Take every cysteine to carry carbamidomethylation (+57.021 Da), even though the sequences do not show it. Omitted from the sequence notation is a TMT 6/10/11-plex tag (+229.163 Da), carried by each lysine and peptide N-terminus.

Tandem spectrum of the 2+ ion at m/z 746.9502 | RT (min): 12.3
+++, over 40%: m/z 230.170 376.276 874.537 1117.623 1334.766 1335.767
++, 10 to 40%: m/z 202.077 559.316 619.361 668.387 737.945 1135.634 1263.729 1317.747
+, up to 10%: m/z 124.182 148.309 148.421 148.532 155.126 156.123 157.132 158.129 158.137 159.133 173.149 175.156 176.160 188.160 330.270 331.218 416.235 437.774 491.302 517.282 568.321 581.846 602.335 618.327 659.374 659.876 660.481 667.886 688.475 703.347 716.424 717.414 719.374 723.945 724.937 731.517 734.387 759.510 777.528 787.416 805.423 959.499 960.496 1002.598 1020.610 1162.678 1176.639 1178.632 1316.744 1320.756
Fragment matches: {"230.170": "whole tag", "331.218": "b1", "376.276": "y1", "437.774": "b4^2+", "491.302": "y2", "559.316": "b6^2+", "581.846": "y6^2+", "602.335": "y3-NH3", "619.361": "y3", "660.481": "a2", "688.475": "b2", "731.517": "a3", "734.387": "y4", "737.945": "parent-H2O^2+", "759.510": "b3", "787.416": "y5-H2O", "805.423": "y5", "874.537": "b4", "1002.598": "b5", "1117.623": "b6", "1162.678": "y6"}
Sequence: TKADQDK (confidence 99%)
Formula: C56[13C]12H116N13[15N]3O20 | Calculated mass: 1491.8865 Da | Intensity explained: 51% | Order not fixed by the main ion series: none

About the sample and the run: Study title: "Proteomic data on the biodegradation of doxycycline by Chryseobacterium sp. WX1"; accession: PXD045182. Species of origin: Chryseobacterium sp. P567. Conditions of this sample: strain: WX1; material: cells; time: 24 h; medium: doxycycline degradation medium. Protease used: trypsin. Acquired on Orbitrap Exploris 480 with HCD.